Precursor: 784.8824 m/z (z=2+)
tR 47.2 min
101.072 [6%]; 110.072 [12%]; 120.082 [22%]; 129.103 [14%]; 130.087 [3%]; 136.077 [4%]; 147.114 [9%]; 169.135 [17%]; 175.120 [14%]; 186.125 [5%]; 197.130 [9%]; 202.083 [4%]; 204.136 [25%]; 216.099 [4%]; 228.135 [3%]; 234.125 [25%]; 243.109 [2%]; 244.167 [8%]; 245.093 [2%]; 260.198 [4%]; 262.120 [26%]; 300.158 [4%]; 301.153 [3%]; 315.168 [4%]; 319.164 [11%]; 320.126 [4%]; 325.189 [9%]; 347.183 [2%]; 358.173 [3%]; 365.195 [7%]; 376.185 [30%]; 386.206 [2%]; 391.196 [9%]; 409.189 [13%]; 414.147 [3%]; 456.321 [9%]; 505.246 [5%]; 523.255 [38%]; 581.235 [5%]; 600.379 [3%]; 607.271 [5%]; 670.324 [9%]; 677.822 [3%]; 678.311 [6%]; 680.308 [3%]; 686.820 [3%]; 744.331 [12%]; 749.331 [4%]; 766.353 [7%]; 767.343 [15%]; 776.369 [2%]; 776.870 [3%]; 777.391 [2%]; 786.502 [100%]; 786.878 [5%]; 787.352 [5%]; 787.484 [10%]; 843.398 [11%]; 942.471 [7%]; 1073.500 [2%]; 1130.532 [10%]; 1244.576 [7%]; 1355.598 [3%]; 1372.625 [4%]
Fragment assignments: [(175.120, "y1 +R"), (391.196, "y3 +SE"), (607.271, "y5 +TD"), (744.331, "y6 +H"), (843.398, "y7 +V"), (942.471, "y8 +V"), (1073.500, "y9 +M"), (1130.532, "y10 +G"), (1244.576, "y11 +N"), (1372.625, "y12 +Q"), (686.820, "y12^2+"), (197.130, "b2 +PV"), (325.189, "b3 +Q"), (1355.598, "y12-NH3"), (677.822, "y12-H2O^2+"), (678.311, "y12-NH3^2+"), (169.135, "a2"), (776.369, "prec-NH3^2+"), (101.072, "imm(Q)"), (110.072, "imm(H)"), (776.870, "prec-NH3^2+ M+1")]
Peptide candidates:
#1 PVQNGMVVHTDSER [99%]
Matched intensity: 25%
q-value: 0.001
Organism: Candida albicans
Termini: one end was not made by the enzyme

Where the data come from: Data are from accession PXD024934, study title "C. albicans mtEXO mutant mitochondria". The specimen is from Candida albicans. Recorded for this sample: material: isolated mitochondria; extract: FASP trypsin digest. Peptides were generated by digestion with trypsin. The instrument was LTQ Orbitrap Elite, and the fragmentation method was HCD.